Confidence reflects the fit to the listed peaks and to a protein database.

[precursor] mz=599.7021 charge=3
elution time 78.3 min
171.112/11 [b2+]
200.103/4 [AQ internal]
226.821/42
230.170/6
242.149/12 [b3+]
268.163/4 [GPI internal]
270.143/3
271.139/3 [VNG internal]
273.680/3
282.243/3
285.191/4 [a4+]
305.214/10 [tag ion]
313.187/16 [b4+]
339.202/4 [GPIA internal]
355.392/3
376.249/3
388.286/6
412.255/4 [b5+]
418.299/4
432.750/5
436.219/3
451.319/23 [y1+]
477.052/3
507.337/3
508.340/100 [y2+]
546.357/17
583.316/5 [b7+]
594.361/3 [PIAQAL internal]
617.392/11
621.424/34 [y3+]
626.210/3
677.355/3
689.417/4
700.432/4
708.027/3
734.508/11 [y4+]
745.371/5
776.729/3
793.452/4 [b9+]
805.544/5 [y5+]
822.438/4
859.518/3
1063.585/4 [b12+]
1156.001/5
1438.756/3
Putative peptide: AVAAVNGPIAQALIGK(+304.21), 50% or AVAAVNGPIAQAILGK(+304.21), 50%
Precursor neutral mass: 1796.084 Da

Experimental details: Proteins were cut into peptides with trypsin. The instrument in this experiment was Orbitrap Fusion Lumos.